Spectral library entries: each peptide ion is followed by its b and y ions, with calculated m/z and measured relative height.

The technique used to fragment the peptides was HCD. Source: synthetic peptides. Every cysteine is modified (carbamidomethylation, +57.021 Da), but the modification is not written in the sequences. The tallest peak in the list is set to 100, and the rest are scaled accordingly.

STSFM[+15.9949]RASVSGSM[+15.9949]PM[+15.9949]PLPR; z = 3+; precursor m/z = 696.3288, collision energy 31
175.119 17 y1+
189.087 11 b2+
272.172 21 y2+
363.702 53 y6++
437.220 4 y7++
442.700 6 b8++
482.309 64 y4+
564.261 6 b11++
607.777 4 b12++
629.344 7 y5+
681.295 5 b13++
726.397 100 y6+
873.432 6 y7+
884.393 14 b8+
906.434 10 y16++
949.950 9 y17++
983.461 19 b9+
1017.486 6 y9+
1070.494 10 b10+
1104.518 5 y10+
1127.515 5 b11+
1214.547 8 b12+
1361.582 12 b13+

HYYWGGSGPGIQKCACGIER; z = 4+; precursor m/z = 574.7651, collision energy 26
175.119 4 y1+
301.130 9 b2+
304.162 2 y2+
317.652 5 y5++
325.640 4 b4++
354.150 5 b5++
382.661 2 b6++
426.177 2 b7++
433.186 1 y7++
463.564 100 y12+++
474.267 12 y4+
482.571 24 y13+++
497.234 9 y8++
511.582 2 y14+++
561.263 16 y9++
617.805 10 y10++
634.298 11 y5+
646.316 43 y11++
650.272 7 b4+
694.842 93 y12++
705.335 7 y6+
707.294 9 b5+
723.353 27 y13++
764.315 18 b6+
766.869 11 y14++
795.380 11 y15++
796.359 4 b14++
823.891 9 y16++
851.347 8 b7+
865.365 10 y7+
908.369 23 b8+
993.460 4 y8+
1062.443 2 b10+

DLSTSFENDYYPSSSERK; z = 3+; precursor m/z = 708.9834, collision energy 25
147.113 1 y1+
229.118 61 b2+
303.214 4 y2+
303.664 1 y5++
316.150 18 b3+
347.180 1 y6++
395.706 26 y7++
417.198 2 b4+
432.257 1 y3+
477.238 6 y8++
504.230 2 b5+
519.289 2 y4+
558.770 2 y9++
606.321 2 y5+
616.283 2 y10++
651.298 1 b6+
673.305 9 y11++
693.353 4 y6+
737.826 19 y12++
780.341 1 b7+
790.405 46 y7+
811.360 30 y13++
854.876 50 y14++
905.400 38 y15++
948.916 100 y16++
953.469 9 y8+
1009.411 1 b9+
1116.532 5 y9+
1172.474 1 b10+
1231.559 2 y10+
1345.602 2 y11+
1474.645 1 y12+

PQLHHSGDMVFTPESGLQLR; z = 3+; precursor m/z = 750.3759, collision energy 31
175.119 6 y1+
226.119 7 b2+
288.203 2 y2+
339.203 2 b3+
416.262 1 y3+
436.704 37 b8++
450.251 36 y8++
476.262 4 b4+
500.775 5 y9++
502.224 38 b9++
551.759 23 b10++
586.367 7 y5+
613.320 6 b5+
625.293 12 b11++
673.399 24 y6+
675.817 4 b12++
700.353 1 b6+
802.442 15 y7+
872.401 9 b8+
899.495 100 y8+
1000.542 20 y9+
1003.441 18 b9+
1102.510 20 b10+
1147.611 18 y10+
1249.578 6 b11+
1350.626 2 b12+

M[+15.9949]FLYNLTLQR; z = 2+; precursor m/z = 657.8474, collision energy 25
175.119 8 y1+
295.111 60 b2+
303.178 10 y2+
408.195 78 b3+
416.262 13 y3+
454.253 1 y7++
510.795 2 y8++
517.309 32 y4+
571.258 7 b4+
584.330 1 y9++
630.393 19 y5+
685.301 3 b5+
744.436 49 y6+
798.385 6 b6+
899.433 2 b7+
907.500 100 y7+
1012.517 1 b8+
1020.584 52 y8+
1140.576 1 b9+
1167.652 6 y9+

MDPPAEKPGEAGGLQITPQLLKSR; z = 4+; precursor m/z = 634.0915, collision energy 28
175.119 2 y1+
247.075 35 b2+
252.169 1 y4++
262.151 3 y2+
308.711 2 y5++
344.127 4 b3+
390.246 4 y3+
421.266 48 y7++
441.180 2 b4+
471.790 12 y8++
503.330 6 y4+
528.332 7 y9++
589.004 4 y17+++
592.362 10 y10++
616.414 5 y5+
631.702 2 y18+++
648.904 2 y11++
677.414 1 y12++
698.395 7 y20+++
705.925 5 y13++
730.746 75 y21+++
739.851 1 b15++
741.444 3 y14++
744.473 3 y6+
763.097 100 y22+++
796.393 1 b16++
801.439 8 y23+++
834.476 1 y16++
841.525 48 y7+
883.002 10 y17++
942.573 11 y8+
1055.657 3 y9+
1095.616 2 y21++
1183.716 1 y10+

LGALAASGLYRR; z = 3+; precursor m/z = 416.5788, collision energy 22
171.113 12 b2+
175.119 1 y1+
242.150 8 b3+
247.645 1 y3++
332.698 1 y5++
355.234 1 b4+
376.214 1 y6++
411.733 8 y7++
426.271 1 b5+
447.251 33 y8++
503.793 26 y9++
539.312 37 y10++
567.823 100 y11++